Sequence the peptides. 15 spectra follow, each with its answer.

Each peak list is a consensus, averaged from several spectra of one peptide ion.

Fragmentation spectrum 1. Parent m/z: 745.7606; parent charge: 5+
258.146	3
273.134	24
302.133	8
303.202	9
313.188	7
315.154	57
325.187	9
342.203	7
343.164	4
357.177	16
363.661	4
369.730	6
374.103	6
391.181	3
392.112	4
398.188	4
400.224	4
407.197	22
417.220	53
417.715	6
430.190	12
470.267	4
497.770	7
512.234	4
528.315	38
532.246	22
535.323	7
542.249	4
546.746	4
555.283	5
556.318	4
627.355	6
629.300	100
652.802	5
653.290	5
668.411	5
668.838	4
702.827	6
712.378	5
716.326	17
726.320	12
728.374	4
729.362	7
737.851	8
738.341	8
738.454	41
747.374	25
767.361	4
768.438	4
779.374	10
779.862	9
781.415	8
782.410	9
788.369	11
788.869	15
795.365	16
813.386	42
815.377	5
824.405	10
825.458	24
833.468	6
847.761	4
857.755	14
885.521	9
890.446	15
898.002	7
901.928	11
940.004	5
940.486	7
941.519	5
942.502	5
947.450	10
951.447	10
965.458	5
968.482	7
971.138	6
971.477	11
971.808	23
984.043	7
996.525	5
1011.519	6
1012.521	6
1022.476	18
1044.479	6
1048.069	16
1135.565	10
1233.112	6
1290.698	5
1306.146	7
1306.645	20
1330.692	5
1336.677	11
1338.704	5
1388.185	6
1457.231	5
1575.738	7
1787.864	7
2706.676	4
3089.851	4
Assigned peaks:
ion	m/z
y4	417.220
y5	532.246
y6	629.300
y6++	315.154
y7	716.326
y8	813.386
y8++	407.197
b10++	653.290
b11++	702.827
b12++	738.341
b13++	788.869
b15++	901.928
b16++	951.447
b18++	1044.479
b21+++	824.405
b23+++	890.446
b26+++	971.477
y8-H2O	795.365
y8-H2O++	398.188
b3-H2O	430.190
b13-H2O++	779.862
a2	273.134
NVV internal	313.188
VAGD internal	343.164
PEVAD internal	512.234
b26+++ M+1	971.808
Ranking:
- HYFGIN(+0.98)WDRDVATPEVADIRNVVAGDPSPDGQGR - probable
PTMs: deamidation on N6; Theoretical neutral mass: 3723.7666 Da; Bonds covered: 14 of 33

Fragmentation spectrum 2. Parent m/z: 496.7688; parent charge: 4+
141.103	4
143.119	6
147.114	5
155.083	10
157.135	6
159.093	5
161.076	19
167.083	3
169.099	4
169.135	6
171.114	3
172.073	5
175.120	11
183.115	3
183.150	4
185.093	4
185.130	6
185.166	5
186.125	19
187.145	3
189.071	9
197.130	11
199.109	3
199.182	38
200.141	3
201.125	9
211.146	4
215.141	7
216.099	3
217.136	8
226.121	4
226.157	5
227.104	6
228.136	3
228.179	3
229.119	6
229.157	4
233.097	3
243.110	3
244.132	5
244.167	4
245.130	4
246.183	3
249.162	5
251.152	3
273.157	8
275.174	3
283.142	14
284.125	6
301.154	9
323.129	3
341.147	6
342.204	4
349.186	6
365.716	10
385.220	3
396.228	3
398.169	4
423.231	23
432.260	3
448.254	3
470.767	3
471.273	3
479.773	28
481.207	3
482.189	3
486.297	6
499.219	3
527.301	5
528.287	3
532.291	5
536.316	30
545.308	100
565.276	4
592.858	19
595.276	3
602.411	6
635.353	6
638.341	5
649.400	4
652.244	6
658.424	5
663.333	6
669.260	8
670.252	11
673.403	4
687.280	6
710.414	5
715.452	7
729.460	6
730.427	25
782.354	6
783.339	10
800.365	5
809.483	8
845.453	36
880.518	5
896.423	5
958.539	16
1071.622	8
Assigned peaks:
ion	m/z
y1	175.120
y3	349.186
y4	448.254
y5	545.308
y5++	273.157
y6	673.403
y7	730.427
y7++	365.716
y8	845.453
y8++	423.231
y9	958.539
y9++	479.773
y10	1071.622
y10++	536.316
y11++	592.858
y12++	649.400
b2	189.071
b7	687.280
b8	800.365
y5-H2O	527.301
y9-H2O++	470.767
b7-NH3	670.252
b8-H2O	782.354
b8-NH3	783.339
b9-NH3	896.423
a2	161.076
GP internal	155.083
PV-CO internal	169.135
GK internal	186.125
TL-CO internal	187.145
PV internal	197.130
PE-CO internal	199.109
ID-CO internal	201.125
TL internal	215.141
NT internal	216.099
KP internal	226.157
PE internal	227.104
ID internal	229.119
GPE internal	284.125
DGK internal	301.154
PEN internal	341.147
LID internal	342.204
GPEN internal	398.169
Ranking:
- GMGPENTLILIDGKPVSSR - confident
PTMs: none; Theoretical neutral mass: 1983.0459 Da; Bonds covered: 12 of 18

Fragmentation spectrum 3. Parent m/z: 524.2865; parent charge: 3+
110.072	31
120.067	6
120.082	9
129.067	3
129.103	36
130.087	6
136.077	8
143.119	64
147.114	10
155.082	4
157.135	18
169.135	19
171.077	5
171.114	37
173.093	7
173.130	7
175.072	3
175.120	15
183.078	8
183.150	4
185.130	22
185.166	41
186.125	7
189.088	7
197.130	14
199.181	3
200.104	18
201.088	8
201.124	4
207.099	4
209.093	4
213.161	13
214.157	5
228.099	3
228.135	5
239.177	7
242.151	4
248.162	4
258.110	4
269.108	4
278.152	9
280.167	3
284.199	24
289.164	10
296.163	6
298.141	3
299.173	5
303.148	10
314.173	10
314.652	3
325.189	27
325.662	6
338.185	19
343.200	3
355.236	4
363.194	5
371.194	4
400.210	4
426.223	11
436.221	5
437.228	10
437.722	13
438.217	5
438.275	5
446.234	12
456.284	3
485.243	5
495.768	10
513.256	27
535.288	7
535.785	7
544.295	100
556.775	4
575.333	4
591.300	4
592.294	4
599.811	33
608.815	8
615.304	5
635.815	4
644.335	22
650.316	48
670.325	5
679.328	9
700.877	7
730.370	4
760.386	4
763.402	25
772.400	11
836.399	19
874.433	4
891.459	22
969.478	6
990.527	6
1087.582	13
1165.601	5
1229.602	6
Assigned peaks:
ion	m/z
y1	175.120
y3	289.164
y4	426.223
y5	513.256
y6	650.316
y6++	325.662
y7	763.402
y8	891.459
y8++	446.234
y9	990.527
y9++	495.768
y10	1087.582
y10++	544.295
y11++	608.815
y12++	644.335
y13++	700.877
b2	171.114
b3	284.199
b4	355.236
y8-NH3	874.433
y8-H2O++	437.228
y8-NH3++	437.722
y10-H2O++	535.288
y10-NH3++	535.785
y11-H2O++	599.811
a2	143.119
LA-CO internal	157.135
PV-CO internal	169.135
AE-CO internal	173.093
AE-H2O internal	183.078
LA internal	185.130
PV internal	197.130
AE internal	201.088
QI-CO internal	214.157
VQ internal	228.135
QI internal	242.151
LAE-H2O internal	296.163
AEP internal	298.141
LAE internal	314.173
PVQ internal	325.189
IHS internal	338.185
PVQI internal	438.275
PVQIH internal	575.333
H immonium	110.072
y8-NH3++ M+1	438.217
Ranking:
- GLLAEPVQIHSHGGR - confident
PTMs: none; Theoretical neutral mass: 1569.8376 Da; Bonds covered: 12 of 14

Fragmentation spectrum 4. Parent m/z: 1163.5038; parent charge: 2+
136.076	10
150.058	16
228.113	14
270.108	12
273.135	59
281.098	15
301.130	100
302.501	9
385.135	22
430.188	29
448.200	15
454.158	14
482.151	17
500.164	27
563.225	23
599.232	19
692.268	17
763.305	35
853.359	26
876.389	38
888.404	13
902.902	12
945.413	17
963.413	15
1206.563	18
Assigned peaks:
ion	m/z
y1	150.058
y2	281.098
b2	301.130
b3	448.200
b4	563.225
b5	692.268
b6	763.305
b7	876.389
b8	963.413
b3-H2O	430.188
b8-H2O	945.413
a2	273.135
PGD internal	270.108
PGDD internal	385.135
PGDDD internal	500.164
PGDDDV internal	599.232
Y immonium	136.076
Ranking:
- HYFDEALSGGKPGDDDVIEMM - probable
PTMs: none; Theoretical neutral mass: 2324.9929 Da; Bonds covered: 9 of 20

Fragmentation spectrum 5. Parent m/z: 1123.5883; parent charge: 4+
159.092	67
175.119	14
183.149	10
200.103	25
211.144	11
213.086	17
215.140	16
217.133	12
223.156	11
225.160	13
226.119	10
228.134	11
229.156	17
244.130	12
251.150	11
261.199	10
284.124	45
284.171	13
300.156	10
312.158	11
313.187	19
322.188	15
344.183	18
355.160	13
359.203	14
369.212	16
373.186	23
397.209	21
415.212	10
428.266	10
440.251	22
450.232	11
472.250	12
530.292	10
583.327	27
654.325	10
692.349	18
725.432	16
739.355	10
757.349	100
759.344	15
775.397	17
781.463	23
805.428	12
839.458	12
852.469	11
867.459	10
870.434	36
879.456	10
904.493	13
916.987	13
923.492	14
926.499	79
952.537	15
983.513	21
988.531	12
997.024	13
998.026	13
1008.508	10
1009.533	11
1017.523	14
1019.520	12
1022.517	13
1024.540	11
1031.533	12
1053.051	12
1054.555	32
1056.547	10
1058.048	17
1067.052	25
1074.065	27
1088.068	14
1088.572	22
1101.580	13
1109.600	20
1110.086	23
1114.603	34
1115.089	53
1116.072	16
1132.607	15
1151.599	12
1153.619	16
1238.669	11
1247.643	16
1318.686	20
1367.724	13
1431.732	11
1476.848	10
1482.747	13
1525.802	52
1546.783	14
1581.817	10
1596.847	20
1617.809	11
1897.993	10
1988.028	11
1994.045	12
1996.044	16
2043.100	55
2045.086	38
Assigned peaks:
ion	m/z
y2	284.171
y3	415.212
y6	757.349
y7	870.434
y8	983.513
y9	1054.555
y10	1153.619
y13	1525.802
y14	1596.847
y18++	997.024
b3	228.134
b19++	1022.517
PDA internal	284.124
DAI internal	300.156
VAAA internal	313.187
PFQ internal	373.186
PDAI internal	397.209
PFQV internal	472.250
W immonium	159.092
Ranking:
- GIGVTRVVAAAIEQN(+0.98)YDERGIVWPDAIAPFQVAILPMNMHK - probable
PTMs: deamidation on N15; Theoretical neutral mass: 4490.3243 Da; Bonds covered: 12 of 40

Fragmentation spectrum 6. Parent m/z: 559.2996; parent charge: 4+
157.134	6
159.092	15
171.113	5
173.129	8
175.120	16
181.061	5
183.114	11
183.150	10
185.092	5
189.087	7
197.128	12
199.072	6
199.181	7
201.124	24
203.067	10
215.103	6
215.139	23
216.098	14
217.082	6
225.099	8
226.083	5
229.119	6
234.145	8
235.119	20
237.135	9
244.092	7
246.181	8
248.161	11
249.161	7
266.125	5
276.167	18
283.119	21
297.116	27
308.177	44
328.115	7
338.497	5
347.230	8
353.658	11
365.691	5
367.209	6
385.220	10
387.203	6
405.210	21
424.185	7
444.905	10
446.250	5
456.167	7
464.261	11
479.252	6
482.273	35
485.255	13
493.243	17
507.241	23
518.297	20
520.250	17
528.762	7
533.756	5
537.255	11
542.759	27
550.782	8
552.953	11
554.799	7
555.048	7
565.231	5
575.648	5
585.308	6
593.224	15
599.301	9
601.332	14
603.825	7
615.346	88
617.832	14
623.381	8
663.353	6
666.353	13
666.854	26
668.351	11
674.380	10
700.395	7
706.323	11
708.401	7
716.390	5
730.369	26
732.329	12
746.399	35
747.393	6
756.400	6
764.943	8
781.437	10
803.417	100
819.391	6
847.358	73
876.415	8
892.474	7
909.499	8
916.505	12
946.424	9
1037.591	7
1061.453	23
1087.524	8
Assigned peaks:
ion	m/z
y2	248.161
y3	385.220
y4	482.273
y5	668.351
y6	781.437
y7	909.499
y8	1037.591
y12++	708.401
y13++	764.943
b2	225.099
b4	456.167
b5	593.224
b5++	297.116
b6++	353.658
b7	819.391
b8	876.415
b9++	507.241
b9+++	338.497
b10++	542.759
b11++	599.301
b12++	663.353
b13+++	485.255
y3-H2O	367.209
y4-H2O	464.261
y7-NH3	892.474
y7-H2O++	446.250
b10-H2O++	533.756
a5	565.231
precursor-H2O++++	554.799
precursor-NH3++++	555.048
GHA internal	266.125
LGH internal	308.177
W immonium	159.092
Ranking:
- HSC(+57.02)AHLLGHAIKQLWPHTK - confident
PTMs: carbamidomethylation on C3; Theoretical neutral mass: 2233.1691 Da; Bonds covered: 15 of 18

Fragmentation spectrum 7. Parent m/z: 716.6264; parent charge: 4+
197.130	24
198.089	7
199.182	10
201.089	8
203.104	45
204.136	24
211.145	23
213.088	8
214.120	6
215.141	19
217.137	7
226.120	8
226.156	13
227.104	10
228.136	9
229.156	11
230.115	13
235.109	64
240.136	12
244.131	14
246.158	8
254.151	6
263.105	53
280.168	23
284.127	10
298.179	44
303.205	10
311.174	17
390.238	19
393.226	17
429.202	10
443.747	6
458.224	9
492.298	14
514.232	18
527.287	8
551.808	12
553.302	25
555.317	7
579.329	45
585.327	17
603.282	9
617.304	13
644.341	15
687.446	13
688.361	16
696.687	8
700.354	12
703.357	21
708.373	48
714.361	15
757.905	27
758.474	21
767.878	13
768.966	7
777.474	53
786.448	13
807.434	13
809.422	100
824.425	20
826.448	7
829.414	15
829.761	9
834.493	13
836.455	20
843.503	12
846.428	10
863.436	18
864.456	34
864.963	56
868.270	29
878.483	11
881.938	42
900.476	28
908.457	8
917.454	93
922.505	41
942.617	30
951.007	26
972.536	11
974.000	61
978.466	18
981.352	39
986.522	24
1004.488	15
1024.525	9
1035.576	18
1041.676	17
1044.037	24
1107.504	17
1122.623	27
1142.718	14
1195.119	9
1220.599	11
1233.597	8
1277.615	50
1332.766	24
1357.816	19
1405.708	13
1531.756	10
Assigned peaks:
ion	m/z
y2	246.158
y3	393.226
y4	492.298
y5	579.329
y6	708.373
y7	809.422
y8	922.505
y10	1122.623
y12	1332.766
b10	1004.488
b15	1531.756
y10-NH3++	553.302
y16-H2O++	864.963
b3-H2O	198.089
b7-H2O	700.354
b9-H2O++	458.224
PLS-H2O internal	280.168
GEP internal	284.127
PLS internal	298.179
Ranking:
- GTGKWTSQSALDLGEPLSLITESVFAR - probable
PTMs: none; Theoretical neutral mass: 2862.4763 Da; Bonds covered: 10 of 26

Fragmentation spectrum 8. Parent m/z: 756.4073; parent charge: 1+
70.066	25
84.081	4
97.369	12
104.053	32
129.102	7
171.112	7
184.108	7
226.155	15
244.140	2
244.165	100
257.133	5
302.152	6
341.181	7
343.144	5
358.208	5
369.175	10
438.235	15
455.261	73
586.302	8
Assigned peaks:
ion	m/z
y2	244.165
y3	358.208
y4	455.261
y5	586.302
b2	171.112
b3	302.152
y1-H2O	129.102
y2-H2O	226.155
y4-NH3	438.235
MPN internal	343.144
P immonium	70.066
K-NH3 immonium	84.081
M immonium	104.053
Ranking:
- GLMPNPK - confident
PTMs: none; Theoretical neutral mass: 755.4000 Da; Bonds covered: 4 of 6

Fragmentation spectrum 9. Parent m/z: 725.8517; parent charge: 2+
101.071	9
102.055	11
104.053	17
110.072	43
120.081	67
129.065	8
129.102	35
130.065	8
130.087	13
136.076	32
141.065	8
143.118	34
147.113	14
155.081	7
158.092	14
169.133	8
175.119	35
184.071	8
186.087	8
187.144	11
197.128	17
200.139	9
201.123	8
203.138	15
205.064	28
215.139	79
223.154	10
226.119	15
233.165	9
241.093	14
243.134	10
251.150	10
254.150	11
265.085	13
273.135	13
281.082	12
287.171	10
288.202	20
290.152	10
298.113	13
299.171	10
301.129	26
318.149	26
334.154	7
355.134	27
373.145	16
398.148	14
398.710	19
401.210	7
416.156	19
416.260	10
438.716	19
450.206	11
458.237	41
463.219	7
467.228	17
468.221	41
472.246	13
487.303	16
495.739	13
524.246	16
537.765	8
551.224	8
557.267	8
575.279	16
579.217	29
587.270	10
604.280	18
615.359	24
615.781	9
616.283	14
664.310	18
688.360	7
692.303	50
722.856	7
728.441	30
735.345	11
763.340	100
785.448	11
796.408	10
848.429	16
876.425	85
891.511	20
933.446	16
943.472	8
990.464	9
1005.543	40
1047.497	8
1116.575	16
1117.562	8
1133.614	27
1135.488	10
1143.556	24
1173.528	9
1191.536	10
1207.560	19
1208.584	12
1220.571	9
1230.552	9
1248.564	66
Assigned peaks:
ion	m/z
y2	203.138
y8	575.279
y9	688.360
b2	301.129
b3	416.156
b4	579.217
b5	692.303
b6	763.340
b7	876.425
b7++	438.716
b8	933.446
b8++	467.228
b9	990.464
b9++	495.739
b10	1047.497
b10++	524.246
b12	1191.536
b13	1248.564
y4-H2O	299.171
y8-H2O	557.267
b3-H2O	398.148
b12-H2O	1173.528
b12-H2O++	587.270
b13-H2O	1230.552
b13-H2O++	615.781
a2	273.135
a4	551.224
a5	664.310
a6	735.345
a7	848.429
a13	1220.571
DYIA internal	463.219
H immonium	110.072
Y immonium	136.076
Ranking:
- HYDYIAIGGGSGGIA - confident
PTMs: none; Theoretical neutral mass: 1449.6888 Da; Bonds covered: 11 of 14

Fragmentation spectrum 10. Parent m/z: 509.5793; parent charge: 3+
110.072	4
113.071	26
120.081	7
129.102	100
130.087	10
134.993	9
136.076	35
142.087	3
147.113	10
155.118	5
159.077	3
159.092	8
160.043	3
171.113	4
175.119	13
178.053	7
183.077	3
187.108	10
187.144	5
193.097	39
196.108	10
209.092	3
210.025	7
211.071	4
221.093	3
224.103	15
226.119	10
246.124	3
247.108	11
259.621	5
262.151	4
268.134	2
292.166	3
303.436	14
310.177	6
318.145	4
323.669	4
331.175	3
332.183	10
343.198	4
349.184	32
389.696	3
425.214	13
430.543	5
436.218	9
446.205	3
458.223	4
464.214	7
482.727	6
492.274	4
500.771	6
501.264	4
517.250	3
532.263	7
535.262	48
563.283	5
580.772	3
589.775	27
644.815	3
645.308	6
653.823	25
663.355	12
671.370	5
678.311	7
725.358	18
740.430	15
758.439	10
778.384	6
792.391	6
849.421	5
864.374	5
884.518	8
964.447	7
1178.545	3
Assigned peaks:
ion	m/z
y1	175.119
y2	262.151
y4	535.262
y4++	268.134
y5	663.355
y5++	332.183
y6	778.384
y6++	389.696
y7	849.421
y7++	425.214
y8	964.447
y8++	482.727
y9++	532.263
y11++	653.823
b2	221.093
b3	349.184
b4	464.214
b5	563.283
b6	678.311
b8	864.374
b10	1178.545
b10++	589.775
y4-H2O	517.250
y4-NH3++	259.621
y5-NH3++	323.669
y11-H2O++	644.815
y11-NH3++	645.308
b3-H2O	331.175
b4-H2O	446.205
b10-H2O++	580.772
a2	193.097
a4	436.218
YK internal	292.166
KDV internal	343.198
KDVD internal	458.223
Y immonium	136.076
W immonium	159.092
Ranking:
- GYKDVDADKWSSR - confident
PTMs: none; Theoretical neutral mass: 1525.7161 Da; Bonds covered: 11 of 12

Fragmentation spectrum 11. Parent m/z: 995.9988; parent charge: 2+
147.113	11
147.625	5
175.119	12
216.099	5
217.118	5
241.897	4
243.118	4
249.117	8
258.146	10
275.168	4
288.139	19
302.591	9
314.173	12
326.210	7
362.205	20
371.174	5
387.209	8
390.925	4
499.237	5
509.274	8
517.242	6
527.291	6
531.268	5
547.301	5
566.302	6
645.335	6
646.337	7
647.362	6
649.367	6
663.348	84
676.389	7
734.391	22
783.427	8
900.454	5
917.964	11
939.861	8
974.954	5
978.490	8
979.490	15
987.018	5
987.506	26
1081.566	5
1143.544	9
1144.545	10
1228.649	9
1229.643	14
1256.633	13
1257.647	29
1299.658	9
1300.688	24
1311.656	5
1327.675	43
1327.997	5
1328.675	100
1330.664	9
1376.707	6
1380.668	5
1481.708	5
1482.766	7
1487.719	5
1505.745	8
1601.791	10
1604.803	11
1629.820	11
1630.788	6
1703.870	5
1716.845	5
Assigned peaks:
ion	m/z
y1	147.113
y2	275.168
y3	362.205
y4	509.274
y5	566.302
y6	663.348
y7	734.391
y12	1376.707
y13	1505.745
y14	1604.803
y15	1703.870
y16++	917.964
b3	288.139
b4	387.209
b8	900.454
b10	1144.545
b11	1257.647
b12	1328.675
b14	1482.766
b15	1629.820
b16	1716.845
y2-NH3	258.146
y6-H2O	645.335
y6-NH3	646.337
y11-H2O	1229.643
y13-H2O	1487.719
b12-NH3	1311.656
a12	1300.688
precursor-H2O++	987.018
precursor-NH3++	987.506
SQ internal	216.099
PGFSQ internal	517.242
Ranking:
- GVMVVEEREN(+0.98)IAPGFSQK - confident
PTMs: deamidation on N10; Theoretical neutral mass: 1989.9830 Da; Bonds covered: 14 of 17

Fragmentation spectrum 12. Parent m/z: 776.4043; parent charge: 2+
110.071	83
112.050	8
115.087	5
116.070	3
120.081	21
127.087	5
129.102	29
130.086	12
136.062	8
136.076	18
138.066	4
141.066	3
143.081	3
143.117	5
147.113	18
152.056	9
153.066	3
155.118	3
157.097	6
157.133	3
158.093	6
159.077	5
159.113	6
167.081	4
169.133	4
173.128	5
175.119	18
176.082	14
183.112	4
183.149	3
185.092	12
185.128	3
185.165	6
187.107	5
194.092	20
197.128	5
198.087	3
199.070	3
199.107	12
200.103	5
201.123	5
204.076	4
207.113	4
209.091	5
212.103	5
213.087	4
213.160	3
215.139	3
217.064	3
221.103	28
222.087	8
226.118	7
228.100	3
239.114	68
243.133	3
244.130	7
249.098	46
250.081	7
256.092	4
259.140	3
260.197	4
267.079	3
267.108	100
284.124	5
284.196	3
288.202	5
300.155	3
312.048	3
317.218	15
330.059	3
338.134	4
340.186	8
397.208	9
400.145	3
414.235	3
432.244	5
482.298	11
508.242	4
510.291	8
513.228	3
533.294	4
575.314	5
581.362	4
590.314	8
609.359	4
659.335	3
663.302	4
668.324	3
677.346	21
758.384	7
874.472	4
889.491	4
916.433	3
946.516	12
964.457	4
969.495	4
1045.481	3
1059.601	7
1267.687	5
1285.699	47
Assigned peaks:
ion	m/z
y1	147.113
y2	260.197
y3	317.218
y4	432.244
y5	533.294
y6	590.314
y7	677.346
y9	889.491
y10	946.516
y11	1059.601
y13	1285.699
b2	267.108
b6	663.302
y1-H2O	129.102
y1-NH3	130.086
y4-H2O	414.235
y7-H2O	659.335
y13-H2O	1267.687
b2-H2O	249.098
b7-H2O	758.384
a2	239.114
GT-H2O internal	141.066
GT internal	159.077
VS-CO internal	159.113
LV-CO internal	185.165
VS internal	187.107
LV internal	213.160
EL-CO internal	215.139
VSG-H2O internal	226.118
EL internal	243.133
VSG internal	244.130
LGL internal	284.196
ELG internal	300.155
PEL internal	340.186
PELG internal	397.208
PELGL internal	510.291
PELGLV internal	609.359
H immonium	110.071
Ranking:
- HEPELGLVSGTDGLK - confident
PTMs: none; Theoretical neutral mass: 1550.7940 Da; Bonds covered: 11 of 14

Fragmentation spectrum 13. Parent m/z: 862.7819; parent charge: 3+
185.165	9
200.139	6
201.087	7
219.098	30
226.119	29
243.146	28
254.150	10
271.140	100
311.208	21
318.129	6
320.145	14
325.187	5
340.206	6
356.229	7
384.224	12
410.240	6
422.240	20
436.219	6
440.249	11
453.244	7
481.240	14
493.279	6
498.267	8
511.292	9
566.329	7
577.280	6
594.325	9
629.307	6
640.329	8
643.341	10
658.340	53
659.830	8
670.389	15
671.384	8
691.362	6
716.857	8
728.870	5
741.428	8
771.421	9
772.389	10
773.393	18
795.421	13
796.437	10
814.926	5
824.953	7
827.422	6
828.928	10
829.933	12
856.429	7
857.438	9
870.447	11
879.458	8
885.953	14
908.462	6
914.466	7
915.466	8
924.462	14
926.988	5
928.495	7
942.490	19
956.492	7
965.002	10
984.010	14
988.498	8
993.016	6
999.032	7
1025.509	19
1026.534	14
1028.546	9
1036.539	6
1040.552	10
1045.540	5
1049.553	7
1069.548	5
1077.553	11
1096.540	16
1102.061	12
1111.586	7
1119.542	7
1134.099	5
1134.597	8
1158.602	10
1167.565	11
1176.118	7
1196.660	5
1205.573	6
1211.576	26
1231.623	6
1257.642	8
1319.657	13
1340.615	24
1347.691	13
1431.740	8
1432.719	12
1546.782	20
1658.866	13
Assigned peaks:
ion	m/z
y2	219.098
y3	320.145
y7	658.340
y8	771.421
y10	1036.539
y13	1347.691
y19++	988.498
y21++	1102.061
y22++	1158.602
b3	271.140
b4	384.224
b5	498.267
b17++	908.462
b18++	965.002
b21++	1077.553
b22++	1134.099
y2-H2O	201.087
y7-H2O	640.329
b5-NH3	481.240
b6-NH3	594.325
b18-NH3++	956.492
b23-NH3++	1176.118
a3	243.146
a4	356.229
PAG internal	226.119
QLPA internal	410.240
PAGIT internal	440.249
PAGITA internal	511.292
PVDHQ internal	577.280
b22++ M+1	1134.597
Ranking:
- GNVINLSLGFSHPVDHQLPAGITAE - probable
PTMs: none; Theoretical neutral mass: 2585.3238 Da; Bonds covered: 11 of 24

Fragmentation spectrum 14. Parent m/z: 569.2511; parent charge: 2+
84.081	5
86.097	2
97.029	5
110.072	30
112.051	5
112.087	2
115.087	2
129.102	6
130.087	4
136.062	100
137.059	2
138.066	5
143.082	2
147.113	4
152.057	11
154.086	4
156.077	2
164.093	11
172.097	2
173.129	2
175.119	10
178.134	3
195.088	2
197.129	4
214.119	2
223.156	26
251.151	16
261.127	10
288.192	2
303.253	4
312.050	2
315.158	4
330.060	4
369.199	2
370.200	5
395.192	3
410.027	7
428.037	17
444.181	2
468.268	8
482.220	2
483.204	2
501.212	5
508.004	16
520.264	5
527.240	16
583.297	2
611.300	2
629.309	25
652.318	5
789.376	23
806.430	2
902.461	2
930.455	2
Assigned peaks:
ion	m/z
y1	175.119
y3	369.199
y4	468.268
y5	583.297
y7++	444.181
b2	251.151
y6-H3PO4	652.318
y7-H3PO4	789.376
y7-H3PO4++	395.192
y8-H3PO4	902.461
b3-H2O	370.200
a2	223.156
precursor-H3PO4++	520.264
L/I immonium	86.097
H immonium	110.072
R-NH3 immonium	112.087
Ranking:
- HIHS(+79.97)DVGHR - confident
PTMs: phosphorylation on S4; Theoretical neutral mass: 1136.4877 Da; Bonds covered: 5 of 8

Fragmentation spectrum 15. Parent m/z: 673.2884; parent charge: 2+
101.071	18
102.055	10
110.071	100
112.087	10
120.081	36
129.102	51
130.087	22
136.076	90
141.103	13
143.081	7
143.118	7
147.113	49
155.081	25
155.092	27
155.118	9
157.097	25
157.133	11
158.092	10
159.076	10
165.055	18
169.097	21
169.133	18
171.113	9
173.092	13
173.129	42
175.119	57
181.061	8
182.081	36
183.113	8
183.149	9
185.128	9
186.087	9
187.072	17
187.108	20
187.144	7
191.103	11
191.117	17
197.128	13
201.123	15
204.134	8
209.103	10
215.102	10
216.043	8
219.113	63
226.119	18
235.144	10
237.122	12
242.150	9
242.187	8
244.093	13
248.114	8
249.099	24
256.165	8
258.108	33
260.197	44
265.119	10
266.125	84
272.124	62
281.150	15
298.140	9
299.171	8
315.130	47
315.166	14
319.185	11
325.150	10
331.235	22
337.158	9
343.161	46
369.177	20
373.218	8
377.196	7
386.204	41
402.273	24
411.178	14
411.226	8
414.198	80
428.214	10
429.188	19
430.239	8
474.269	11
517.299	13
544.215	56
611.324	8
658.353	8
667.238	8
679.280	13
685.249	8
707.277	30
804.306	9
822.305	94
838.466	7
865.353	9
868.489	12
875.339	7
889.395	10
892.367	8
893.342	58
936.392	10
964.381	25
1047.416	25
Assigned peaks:
ion	m/z
y1	182.081
y2	281.150
b2	266.125
b3	429.188
b4	544.215
b5	707.277
b6	822.305
b7	893.342
b8	964.381
b2-H2O	248.114
b2-NH3	249.099
b3-H2O	411.178
b7-H2O	875.339
b9-H2O	1047.416
a5	679.280
a7	865.353
a8	936.392
DAA internal	258.108
Q immonium	101.071
H immonium	110.071
Y immonium	136.076
Ranking:
- HQYDYDAATVY - confident
PTMs: none; Theoretical neutral mass: 1344.5622 Da; Bonds covered: 9 of 10

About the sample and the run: The sample was obtained from Escherichia coli. Fragmentation was done with HCD.